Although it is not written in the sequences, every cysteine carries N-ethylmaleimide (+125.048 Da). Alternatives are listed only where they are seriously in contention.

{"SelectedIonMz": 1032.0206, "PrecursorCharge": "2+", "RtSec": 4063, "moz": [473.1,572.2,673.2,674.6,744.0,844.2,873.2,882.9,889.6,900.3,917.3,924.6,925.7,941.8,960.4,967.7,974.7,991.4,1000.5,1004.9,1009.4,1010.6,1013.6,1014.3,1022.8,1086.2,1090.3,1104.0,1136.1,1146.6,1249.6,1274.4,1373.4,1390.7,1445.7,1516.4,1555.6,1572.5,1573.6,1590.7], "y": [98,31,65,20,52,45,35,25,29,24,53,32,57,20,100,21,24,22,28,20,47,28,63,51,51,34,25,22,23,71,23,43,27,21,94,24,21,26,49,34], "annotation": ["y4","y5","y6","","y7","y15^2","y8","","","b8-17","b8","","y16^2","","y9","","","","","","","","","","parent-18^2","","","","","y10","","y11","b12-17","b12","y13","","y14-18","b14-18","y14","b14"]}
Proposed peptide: VLYNQGNQWSEATVQLGR
Assignment confidence: 0.99
Runners-up: none in contention
Chemical formula: C90H139N27O29 | Calculated mass: 2062.0232 Da | Error: +1.7 ppm | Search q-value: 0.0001 | Species: Mus musculus | Measured neutral mass: 2062.027 Da | Order not fixed by the main ion series: V1-L2, G6-N7, Q15-R18

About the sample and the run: Protein cleavage by trypsin. MS instrument: Orbitrap Fusion Lumos | fragmentation: CID. Fragment tolerance: 0.5 m/z.